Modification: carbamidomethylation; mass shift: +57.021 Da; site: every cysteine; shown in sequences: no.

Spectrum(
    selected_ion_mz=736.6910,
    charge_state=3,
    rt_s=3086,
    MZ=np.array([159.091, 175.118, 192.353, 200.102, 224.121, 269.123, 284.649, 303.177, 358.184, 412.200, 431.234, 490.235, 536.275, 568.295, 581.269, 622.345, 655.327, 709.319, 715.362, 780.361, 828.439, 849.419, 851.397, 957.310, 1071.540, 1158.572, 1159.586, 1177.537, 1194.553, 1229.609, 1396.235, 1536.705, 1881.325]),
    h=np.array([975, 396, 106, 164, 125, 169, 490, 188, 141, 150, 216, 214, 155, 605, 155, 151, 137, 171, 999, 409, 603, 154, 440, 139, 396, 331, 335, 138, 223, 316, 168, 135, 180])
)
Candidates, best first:
- TGVGHEQAAQASGWLFHQQR, 99%
Monoisotopic mass: 2207.0620 Da
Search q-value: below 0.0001
Source protein: Putative Adenosylhomocysteine nucleosidase (NITMOv2_0720, A0A0K2G857)
Position in protein: 68-87
Taxon: Nitrospira moscoviensis
Neutral mass: 2207.051 Da
Order not shown by the fragments: T1-E6
Annotated peaks:
imm(W)	159.09
y(1)	175.12
int(QA)	200.10
y(4)^2	284.65
y(2)	303.18
y(5)^2	358.18
y(3)	431.23
b(10)^2	490.24
y(8)^2	536.28
y(4)	568.30
b(6)	581.27
b(7)	709.32
y(5)	715.36
b(8)	780.36
y(6)	828.44
b(9)	851.40
y(8)	1071.54
y(9)	1158.57
b(13)-NH3	1177.54
b(13)	1194.55
y(10)	1229.61

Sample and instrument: The sample analysed here came from Nitrospira moscoviensis. Sample conditions: run type: fraction series; strain: M-1; genome: NZ_CP011801.1; material: cells; medium: NOB mineral salts medium with nitrite; setting: membrane bioreactor, steady state; extract: soluble protein fraction, high pH reversed-phase fractionated; fraction: high pH fraction 8. The enzyme used for digestion was trypsin. Instrument | Q Exactive.